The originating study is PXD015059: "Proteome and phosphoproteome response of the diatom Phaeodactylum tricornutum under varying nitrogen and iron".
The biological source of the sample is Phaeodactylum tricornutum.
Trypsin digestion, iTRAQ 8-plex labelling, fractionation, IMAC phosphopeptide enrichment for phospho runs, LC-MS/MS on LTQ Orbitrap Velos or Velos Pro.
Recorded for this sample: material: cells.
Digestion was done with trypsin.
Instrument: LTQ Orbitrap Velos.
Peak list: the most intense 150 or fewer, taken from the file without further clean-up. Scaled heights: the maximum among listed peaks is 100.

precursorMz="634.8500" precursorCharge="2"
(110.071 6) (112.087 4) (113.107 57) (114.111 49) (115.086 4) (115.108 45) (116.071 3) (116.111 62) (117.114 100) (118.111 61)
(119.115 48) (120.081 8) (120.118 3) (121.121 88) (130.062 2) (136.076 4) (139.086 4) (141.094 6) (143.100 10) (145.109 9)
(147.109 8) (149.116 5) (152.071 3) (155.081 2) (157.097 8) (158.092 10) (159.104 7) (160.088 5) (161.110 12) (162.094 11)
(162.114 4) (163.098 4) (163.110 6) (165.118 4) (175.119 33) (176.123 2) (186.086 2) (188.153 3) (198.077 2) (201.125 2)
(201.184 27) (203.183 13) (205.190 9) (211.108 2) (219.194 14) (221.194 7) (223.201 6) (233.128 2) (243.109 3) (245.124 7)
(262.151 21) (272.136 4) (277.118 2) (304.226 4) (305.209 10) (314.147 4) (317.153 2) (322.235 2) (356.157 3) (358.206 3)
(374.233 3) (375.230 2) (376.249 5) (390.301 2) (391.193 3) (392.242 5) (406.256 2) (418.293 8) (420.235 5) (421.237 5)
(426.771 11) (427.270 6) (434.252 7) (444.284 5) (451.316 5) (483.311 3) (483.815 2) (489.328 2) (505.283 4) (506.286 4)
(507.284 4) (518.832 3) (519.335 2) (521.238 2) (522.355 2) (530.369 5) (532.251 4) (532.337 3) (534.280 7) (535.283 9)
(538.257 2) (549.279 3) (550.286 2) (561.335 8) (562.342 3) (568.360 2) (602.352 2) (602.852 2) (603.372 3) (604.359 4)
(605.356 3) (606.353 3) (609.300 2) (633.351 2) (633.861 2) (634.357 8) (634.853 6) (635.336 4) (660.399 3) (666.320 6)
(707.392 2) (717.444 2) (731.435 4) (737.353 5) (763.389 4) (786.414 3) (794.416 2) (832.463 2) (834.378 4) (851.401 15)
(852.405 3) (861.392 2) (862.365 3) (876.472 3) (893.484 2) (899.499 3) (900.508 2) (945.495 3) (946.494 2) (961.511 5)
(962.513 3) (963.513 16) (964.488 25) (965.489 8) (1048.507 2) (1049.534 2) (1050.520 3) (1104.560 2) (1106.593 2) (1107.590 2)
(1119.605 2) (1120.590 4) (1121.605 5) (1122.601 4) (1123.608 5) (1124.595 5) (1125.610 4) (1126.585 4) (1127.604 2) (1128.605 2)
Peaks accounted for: 175.119 = y1 +R | 262.151 = y2 +S | 391.193 = y3 +E | 538.257 = y4 +F | 609.300 = y5 +A | 666.320 = y6 +G | 737.353 = y7 +A | 851.401 = y8 +N | 418.293 = b1 +[iTRAQ8plex]-I | 532.337 = b2 +N | 603.372 = b3 +A | 660.399 = b4 +G | 731.435 = b5 +A | 158.092 = y1-17 | 245.124 = y2-17 | 521.238 = y4-17 | 834.378 = y8-17 | 390.301 = a1 | 243.109 = int. NAG | 314.147 = int. NAGA | 112.087 = imm. R-17 | 113.107 = reporter | 114.111 = reporter | 115.108 = reporter | 116.111 = reporter | 117.114 = reporter | 118.111 = reporter | 119.115 = reporter | 120.118 = reporter | 121.121 = reporter | 176.123 = y1 iso1 | 852.405 = y8 iso1
ID: [iTRAQ8plex]-INAGAFESR, 0.99
Modifications: an iTRAQ 8-plex tag on the N-terminus
Molecular formula: C48[13C]7H89N16[15N]O17
Mass error: +2.1 ppm
Intensity explained: 54%
Backbone bonds with an ion: 8 of 8
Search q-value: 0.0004
Precursor neutral mass: 1267.685 Da
Order taken from the database: none